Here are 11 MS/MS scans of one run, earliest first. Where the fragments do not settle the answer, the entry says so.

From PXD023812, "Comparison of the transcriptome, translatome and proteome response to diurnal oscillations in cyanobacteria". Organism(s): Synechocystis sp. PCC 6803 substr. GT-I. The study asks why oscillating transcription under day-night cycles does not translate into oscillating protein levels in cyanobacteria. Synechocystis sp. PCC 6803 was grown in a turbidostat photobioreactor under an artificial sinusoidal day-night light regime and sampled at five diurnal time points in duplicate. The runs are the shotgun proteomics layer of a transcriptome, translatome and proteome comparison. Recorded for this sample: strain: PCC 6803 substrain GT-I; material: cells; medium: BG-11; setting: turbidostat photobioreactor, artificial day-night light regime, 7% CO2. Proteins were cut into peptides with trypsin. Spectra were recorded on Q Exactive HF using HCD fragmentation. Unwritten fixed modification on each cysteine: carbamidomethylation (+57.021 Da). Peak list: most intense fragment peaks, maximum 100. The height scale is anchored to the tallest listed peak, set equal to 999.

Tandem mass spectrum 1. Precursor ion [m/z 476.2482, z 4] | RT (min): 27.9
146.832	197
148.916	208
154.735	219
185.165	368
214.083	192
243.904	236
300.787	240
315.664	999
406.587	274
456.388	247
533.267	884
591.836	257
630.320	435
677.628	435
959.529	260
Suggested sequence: IVLAHAPGAEPSEPSSPSR
Conf.: 60%
Next best: none in contention
Fragment ions: 533.267 -> y5, 630.320 -> y6, 315.664 -> y6++, 959.529 -> b10, 185.165 -> a2

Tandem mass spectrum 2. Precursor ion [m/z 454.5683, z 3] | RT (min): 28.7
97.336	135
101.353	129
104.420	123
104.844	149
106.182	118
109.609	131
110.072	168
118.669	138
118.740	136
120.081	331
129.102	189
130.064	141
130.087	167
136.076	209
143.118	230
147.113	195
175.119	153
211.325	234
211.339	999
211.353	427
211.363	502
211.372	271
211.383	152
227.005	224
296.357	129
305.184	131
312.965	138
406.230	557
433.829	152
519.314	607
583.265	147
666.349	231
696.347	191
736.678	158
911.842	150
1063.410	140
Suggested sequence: IGHSVMAM[Oxidation]ITSAK
Conf.: 90%
Next best: none in contention
Mass error: -0.9 ppm
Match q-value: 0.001
Fragment ions: 147.113 -> y1, 305.184 -> y3, 406.230 -> y4, 519.314 -> y5, 666.349 -> y6, 696.347 -> b7, 129.102 -> y1-H2O, 130.087 -> y1-NH3, 143.118 -> a2, 110.072 -> imm H

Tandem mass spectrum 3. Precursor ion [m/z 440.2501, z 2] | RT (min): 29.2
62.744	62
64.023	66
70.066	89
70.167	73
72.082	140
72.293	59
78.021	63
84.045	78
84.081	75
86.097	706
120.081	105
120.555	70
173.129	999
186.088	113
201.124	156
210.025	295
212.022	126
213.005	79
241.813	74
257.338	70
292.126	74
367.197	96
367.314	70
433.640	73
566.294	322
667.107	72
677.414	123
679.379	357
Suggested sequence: SLLAQGYK
Conf.: 90%
Next best: none in contention
Mass error: -0.6 ppm
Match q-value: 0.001
Fragment ions: 367.197 -> y3, 566.294 -> y5, 679.379 -> y6, 201.124 -> b2, 173.129 -> a2, 186.088 -> internal QG, 84.045 -> imm Q-NH3, 84.081 -> imm K-NH3, 86.097 -> imm L/I

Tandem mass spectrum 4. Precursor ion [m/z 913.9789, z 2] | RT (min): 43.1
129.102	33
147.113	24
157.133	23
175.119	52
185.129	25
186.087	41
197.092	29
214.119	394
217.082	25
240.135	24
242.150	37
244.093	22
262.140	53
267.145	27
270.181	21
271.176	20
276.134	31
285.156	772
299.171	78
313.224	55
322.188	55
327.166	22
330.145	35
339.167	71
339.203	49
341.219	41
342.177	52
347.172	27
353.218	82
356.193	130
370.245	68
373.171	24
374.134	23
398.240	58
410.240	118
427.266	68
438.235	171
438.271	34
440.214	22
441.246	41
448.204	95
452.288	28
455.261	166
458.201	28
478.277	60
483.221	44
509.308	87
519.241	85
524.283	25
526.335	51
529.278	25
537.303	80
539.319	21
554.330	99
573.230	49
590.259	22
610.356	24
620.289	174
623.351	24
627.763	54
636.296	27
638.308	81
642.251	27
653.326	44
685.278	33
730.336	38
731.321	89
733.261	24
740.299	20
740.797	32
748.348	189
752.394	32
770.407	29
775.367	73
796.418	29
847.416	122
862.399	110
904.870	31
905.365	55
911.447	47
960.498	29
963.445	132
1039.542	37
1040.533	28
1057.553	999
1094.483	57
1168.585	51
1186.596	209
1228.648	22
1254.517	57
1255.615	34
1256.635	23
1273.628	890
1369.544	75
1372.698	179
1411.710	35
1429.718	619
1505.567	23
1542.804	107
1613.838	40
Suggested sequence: VNALGVSEPLVQTAGEDK
Conf.: 99%
Next best: none in contention
Mass error: +0.6 ppm
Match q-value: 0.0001
Fragment ions: 147.113 -> y1, 262.140 -> y2, 448.204 -> y4, 519.241 -> y5, 620.289 -> y6, 748.348 -> y7, 847.416 -> y8, 960.498 -> y9, 1057.553 -> y10, 529.278 -> y10++, 1186.596 -> y11, 1273.628 -> y12, 1372.698 -> y13, 1429.718 -> y14, 1542.804 -> y15, 1613.838 -> y16, 214.119 -> b2, 285.156 -> b3, 398.240 -> b4, 455.261 -> b5, 554.330 -> b6, 770.407 -> b8, 129.102 -> y1-H2O, 373.171 -> y3-H2O, 730.336 -> y7-H2O, 731.321 -> y7-NH3, 1039.542 -> y10-H2O, 1040.533 -> y10-NH3, 1168.585 -> y11-H2O, 1255.615 -> y12-H2O, 1411.710 -> y14-H2O, 197.092 -> b2-NH3, 267.145 -> b3-H2O, 438.235 -> b5-NH3, 537.303 -> b6-NH3, 623.351 -> b7-H2O, 752.394 -> b8-H2O, 370.245 -> a4, 427.266 -> a5, 526.335 -> a6, 157.133 -> internal AL-CO, 185.129 -> internal AL, 186.087 -> internal NA, 217.082 -> internal SE, 242.150 -> internal ALG, 270.181 -> internal LGV, 299.171 -> internal NAL, 341.219 -> internal LVQ, 356.193 -> internal NALG, 438.271 -> internal PLVQ, 539.319 -> internal PLVQT, 610.356 -> internal PLVQTA

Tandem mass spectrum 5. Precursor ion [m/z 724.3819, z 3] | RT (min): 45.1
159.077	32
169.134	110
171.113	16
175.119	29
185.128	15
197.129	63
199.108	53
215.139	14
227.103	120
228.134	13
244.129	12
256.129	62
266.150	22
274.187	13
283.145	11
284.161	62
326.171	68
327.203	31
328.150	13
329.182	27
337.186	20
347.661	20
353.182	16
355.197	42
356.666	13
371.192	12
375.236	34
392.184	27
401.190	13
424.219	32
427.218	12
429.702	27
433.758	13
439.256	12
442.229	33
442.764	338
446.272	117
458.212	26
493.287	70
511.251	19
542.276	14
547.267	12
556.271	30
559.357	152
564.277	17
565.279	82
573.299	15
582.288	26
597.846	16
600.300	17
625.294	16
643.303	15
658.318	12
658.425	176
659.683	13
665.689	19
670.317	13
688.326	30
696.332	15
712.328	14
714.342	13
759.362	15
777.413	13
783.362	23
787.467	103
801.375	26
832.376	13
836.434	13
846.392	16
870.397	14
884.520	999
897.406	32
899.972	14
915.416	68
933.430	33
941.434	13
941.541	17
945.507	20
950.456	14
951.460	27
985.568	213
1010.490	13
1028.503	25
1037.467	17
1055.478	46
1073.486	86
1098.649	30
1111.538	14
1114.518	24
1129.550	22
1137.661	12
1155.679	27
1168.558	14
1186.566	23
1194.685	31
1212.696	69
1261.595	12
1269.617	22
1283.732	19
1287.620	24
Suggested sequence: SAPVSSAGGSSAGGLTPEVIATVR
Conf.: 99%
Next best: none in contention
Mass error: +0.4 ppm
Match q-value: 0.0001
Fragment ions: 175.119 -> y1, 274.187 -> y2, 375.236 -> y3, 446.272 -> y4, 559.357 -> y5, 658.425 -> y6, 787.467 -> y7, 884.520 -> y8, 442.764 -> y8++, 985.568 -> y9, 493.287 -> y9++, 1098.649 -> y10, 1155.679 -> y11, 1212.696 -> y12, 1283.732 -> y13, 159.077 -> b2, 256.129 -> b3, 355.197 -> b4, 442.229 -> b5, 600.300 -> b7, 714.342 -> b9, 801.375 -> b10, 1073.486 -> b14, 1186.566 -> b15, 1287.620 -> b16, 433.758 -> y8-H2O++, 1137.661 -> y11-H2O, 1194.685 -> y12-H2O, 597.846 -> y12-H2O++, 777.413 -> y17-H2O++, 899.972 -> y20-H2O++, 337.186 -> b4-H2O, 424.219 -> b5-H2O, 511.251 -> b6-H2O, 582.288 -> b7-H2O, 696.332 -> b9-H2O, 783.362 -> b10-H2O, 870.397 -> b11-H2O, 941.434 -> b12-H2O, 1055.478 -> b14-H2O, 1168.558 -> b15-H2O, 1269.617 -> b16-H2O, 228.134 -> a3, 327.203 -> a4, 169.134 -> internal PV-CO, 171.113 -> internal GL, 185.128 -> internal IA, 197.129 -> internal PV, 199.108 -> internal TP, 215.139 -> internal LT, 227.103 -> internal PE, 266.150 -> internal PVS-H2O, 284.161 -> internal PVS, 326.171 -> internal PEV, 328.150 -> internal TPE, 329.182 -> internal GGLT, 371.192 -> internal PVSS, 427.218 -> internal TPEV, 439.256 -> internal PEVI

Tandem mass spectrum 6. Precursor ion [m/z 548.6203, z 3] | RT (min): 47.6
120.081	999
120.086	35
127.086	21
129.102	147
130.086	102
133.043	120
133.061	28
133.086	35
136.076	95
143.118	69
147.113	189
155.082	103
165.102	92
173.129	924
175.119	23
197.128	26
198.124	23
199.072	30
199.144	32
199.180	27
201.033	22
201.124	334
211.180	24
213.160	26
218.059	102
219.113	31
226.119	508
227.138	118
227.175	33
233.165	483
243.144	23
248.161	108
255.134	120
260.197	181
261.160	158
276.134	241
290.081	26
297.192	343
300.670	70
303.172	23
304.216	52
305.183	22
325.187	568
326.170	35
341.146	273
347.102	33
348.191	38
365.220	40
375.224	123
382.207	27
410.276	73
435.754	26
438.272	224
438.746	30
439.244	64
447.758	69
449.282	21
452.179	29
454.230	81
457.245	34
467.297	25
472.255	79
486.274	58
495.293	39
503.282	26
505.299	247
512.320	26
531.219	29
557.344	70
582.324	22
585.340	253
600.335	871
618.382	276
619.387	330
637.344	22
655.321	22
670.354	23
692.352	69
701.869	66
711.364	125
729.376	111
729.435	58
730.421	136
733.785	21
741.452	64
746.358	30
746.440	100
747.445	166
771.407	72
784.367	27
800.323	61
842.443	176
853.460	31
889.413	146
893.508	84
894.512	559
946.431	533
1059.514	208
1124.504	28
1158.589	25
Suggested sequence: IFPGAVIGCEPQDLK
Conf.: 99%
Next best: none in contention
Mass error: +0.1 ppm
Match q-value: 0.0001
Fragment ions: 147.113 -> y1, 260.197 -> y2, 375.224 -> y3, 503.282 -> y4, 600.335 -> y5, 300.670 -> y5++, 729.376 -> y6, 889.413 -> y7, 946.431 -> y8, 1059.514 -> y9, 1158.589 -> y10, 692.352 -> y13++, 261.160 -> b2, 486.274 -> b5, 585.340 -> b6, 129.102 -> y1-H2O, 130.086 -> y1-NH3, 582.324 -> y5-H2O, 711.364 -> y6-H2O, 233.165 -> a2, 557.344 -> a6, 226.119 -> internal PGA, 325.187 -> internal PGAV, 341.146 -> internal PQD, 347.102 -> internal GCE, 438.272 -> internal PGAVI, 454.230 -> internal PQDL, 495.293 -> internal PGAVIG, 120.081 -> imm F, 133.043 -> imm C(cam)

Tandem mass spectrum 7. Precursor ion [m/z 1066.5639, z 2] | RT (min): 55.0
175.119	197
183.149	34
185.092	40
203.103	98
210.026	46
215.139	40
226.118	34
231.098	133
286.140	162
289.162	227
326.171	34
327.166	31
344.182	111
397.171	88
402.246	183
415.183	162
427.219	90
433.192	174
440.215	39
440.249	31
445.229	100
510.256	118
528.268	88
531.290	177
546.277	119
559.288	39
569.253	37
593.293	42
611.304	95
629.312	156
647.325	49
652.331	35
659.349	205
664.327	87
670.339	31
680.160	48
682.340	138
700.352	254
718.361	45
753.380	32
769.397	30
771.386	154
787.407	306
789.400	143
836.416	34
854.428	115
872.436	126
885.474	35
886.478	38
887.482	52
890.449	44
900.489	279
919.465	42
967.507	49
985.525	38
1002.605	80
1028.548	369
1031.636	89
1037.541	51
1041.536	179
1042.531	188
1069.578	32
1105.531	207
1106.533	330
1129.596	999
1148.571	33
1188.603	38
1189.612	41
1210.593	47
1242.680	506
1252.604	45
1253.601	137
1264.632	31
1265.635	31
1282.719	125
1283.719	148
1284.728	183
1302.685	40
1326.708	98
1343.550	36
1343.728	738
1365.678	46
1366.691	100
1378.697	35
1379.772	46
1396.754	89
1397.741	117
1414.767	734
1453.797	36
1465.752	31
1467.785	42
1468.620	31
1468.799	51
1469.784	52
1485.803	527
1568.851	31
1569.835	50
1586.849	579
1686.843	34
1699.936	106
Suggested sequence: TTTELTAATLTQLQQEINR
Conf.: 99%
Next best: none in contention
Mass error: +0.5 ppm
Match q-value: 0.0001
Fragment ions: 175.119 -> y1, 289.162 -> y2, 402.246 -> y3, 531.290 -> y4, 659.349 -> y5, 787.407 -> y6, 900.489 -> y7, 1028.548 -> y8, 1129.596 -> y9, 1242.680 -> y10, 1343.728 -> y11, 1414.767 -> y12, 1485.803 -> y13, 1586.849 -> y14, 1699.936 -> y15, 203.103 -> b2, 433.192 -> b4, 546.277 -> b5, 647.325 -> b6, 718.361 -> b7, 789.400 -> b8, 890.449 -> b9, 769.397 -> y6-H2O, 1326.708 -> y11-NH3, 1396.754 -> y12-H2O, 1397.741 -> y12-NH3, 1467.785 -> y13-H2O, 1568.851 -> y14-H2O, 1569.835 -> y14-NH3, 185.092 -> b2-H2O, 286.140 -> b3-H2O, 415.183 -> b4-H2O, 528.268 -> b5-H2O, 629.312 -> b6-H2O, 700.352 -> b7-H2O, 771.386 -> b8-H2O, 872.436 -> b9-H2O, 985.525 -> b10-H2O, 215.139 -> internal LT, 231.098 -> internal TE, 326.171 -> internal TEL-H2O, 344.182 -> internal TEL, 445.229 -> internal TTEL, 1468.799 -> y13-H2O M+1

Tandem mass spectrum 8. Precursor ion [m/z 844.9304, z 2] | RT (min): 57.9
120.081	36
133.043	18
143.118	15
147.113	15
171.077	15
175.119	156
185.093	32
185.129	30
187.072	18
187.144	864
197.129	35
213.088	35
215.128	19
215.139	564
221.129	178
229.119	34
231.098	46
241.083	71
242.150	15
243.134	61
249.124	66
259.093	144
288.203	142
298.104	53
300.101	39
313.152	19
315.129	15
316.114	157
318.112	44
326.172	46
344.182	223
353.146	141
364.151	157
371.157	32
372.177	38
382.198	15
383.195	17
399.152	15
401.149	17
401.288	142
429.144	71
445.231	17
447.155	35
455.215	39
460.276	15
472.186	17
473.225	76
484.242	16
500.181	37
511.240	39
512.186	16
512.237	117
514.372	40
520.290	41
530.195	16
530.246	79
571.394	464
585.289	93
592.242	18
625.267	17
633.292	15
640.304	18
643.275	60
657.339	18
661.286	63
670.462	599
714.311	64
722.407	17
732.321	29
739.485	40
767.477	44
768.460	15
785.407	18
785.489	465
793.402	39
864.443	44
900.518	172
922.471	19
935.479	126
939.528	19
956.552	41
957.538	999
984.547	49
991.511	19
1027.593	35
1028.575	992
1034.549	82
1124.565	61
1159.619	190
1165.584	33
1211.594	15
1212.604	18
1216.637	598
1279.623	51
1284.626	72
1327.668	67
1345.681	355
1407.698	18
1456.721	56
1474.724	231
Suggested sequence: no reliable match

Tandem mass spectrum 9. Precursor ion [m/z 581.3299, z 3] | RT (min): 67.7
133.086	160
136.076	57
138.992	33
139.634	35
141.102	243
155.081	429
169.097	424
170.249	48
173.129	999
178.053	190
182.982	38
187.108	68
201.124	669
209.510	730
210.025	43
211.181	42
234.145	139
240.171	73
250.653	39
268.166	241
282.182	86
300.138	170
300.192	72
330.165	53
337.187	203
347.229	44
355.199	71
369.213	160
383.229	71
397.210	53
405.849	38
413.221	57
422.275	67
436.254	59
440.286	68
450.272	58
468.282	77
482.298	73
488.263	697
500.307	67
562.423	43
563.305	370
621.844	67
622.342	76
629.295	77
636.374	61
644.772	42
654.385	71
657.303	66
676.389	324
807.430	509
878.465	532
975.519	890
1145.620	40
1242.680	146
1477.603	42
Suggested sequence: SLVSLPGLPAMISEISK
Conf.: 99%
Next best: none in contention
Mass error: -1.0 ppm
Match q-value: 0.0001
Fragment ions: 234.145 -> y2, 347.229 -> y3, 563.305 -> y5, 676.389 -> y6, 807.430 -> y7, 878.465 -> y8, 975.519 -> y9, 488.263 -> y9++, 1145.620 -> y11, 1242.680 -> y12, 621.844 -> y12++, 201.124 -> b2, 300.192 -> b3, 500.307 -> b5, 654.385 -> b7, 282.182 -> b3-H2O, 369.213 -> b4-H2O, 482.298 -> b5-H2O, 636.374 -> b7-H2O, 173.129 -> a2, 141.102 -> internal PA-CO, 155.081 -> internal PG, 169.097 -> internal PA, 187.108 -> internal VS, 268.166 -> internal LPG, 300.138 -> internal PAM, 330.165 -> internal ISE, 355.199 -> internal SLPG, 413.221 -> internal LPAM, 436.254 -> internal PGLPA, 629.295 -> internal PAMISE, 622.342 -> y12++ M+1

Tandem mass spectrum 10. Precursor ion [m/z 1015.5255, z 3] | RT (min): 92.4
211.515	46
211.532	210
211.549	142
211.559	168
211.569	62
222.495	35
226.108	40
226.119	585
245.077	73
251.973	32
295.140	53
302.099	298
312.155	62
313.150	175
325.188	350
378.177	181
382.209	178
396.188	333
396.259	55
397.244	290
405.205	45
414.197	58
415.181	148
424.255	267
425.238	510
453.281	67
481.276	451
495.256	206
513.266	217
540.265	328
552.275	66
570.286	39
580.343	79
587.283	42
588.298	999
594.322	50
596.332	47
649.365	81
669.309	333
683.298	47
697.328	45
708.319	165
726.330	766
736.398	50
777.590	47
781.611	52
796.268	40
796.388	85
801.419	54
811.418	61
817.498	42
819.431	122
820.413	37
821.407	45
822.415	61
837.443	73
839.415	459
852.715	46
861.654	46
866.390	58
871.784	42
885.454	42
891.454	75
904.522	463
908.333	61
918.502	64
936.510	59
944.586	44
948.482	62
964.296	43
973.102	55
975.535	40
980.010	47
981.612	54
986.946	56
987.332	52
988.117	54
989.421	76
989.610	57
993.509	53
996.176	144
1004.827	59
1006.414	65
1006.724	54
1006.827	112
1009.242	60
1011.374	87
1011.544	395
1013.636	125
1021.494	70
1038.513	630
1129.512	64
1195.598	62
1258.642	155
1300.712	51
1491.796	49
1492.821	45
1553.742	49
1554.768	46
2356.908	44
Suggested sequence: [Gln->pyro-Glu]-QSLIDEGIQASLWEPQVGVPLNVPQSTVG
Conf.: 90%
Next best: none in contention
Mass error: +1.5 ppm
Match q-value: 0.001
Fragment ions: 588.298 -> y6, 1011.544 -> y10, 312.155 -> b3, 425.238 -> b4, 540.265 -> b5, 669.309 -> b6, 726.330 -> b7, 839.415 -> b8, 1038.513 -> b10, 1553.742 -> b14, 570.286 -> y6-H2O, 708.319 -> b7-H2O, 821.407 -> b8-H2O, 397.244 -> a4, 811.418 -> a8, 295.140 -> internal PQS-H2O, 302.099 -> internal DEG, 313.150 -> internal PQS, 325.188 -> internal PQV, 382.209 -> internal PQVG, 414.197 -> internal PQST, 415.181 -> internal IDEG, 424.255 -> internal VPLN, 481.276 -> internal PQVGV, 513.266 -> internal PQSTV, 649.365 -> internal PLNVPQ

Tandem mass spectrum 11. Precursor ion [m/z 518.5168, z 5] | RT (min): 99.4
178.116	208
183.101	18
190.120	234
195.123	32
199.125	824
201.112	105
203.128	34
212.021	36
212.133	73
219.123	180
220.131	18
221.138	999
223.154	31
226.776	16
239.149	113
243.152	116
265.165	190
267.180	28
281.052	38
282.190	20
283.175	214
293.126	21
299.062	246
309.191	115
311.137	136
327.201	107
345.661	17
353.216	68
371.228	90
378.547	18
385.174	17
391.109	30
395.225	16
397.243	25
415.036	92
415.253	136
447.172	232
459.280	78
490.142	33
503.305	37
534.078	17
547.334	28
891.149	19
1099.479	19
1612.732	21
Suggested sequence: unassigned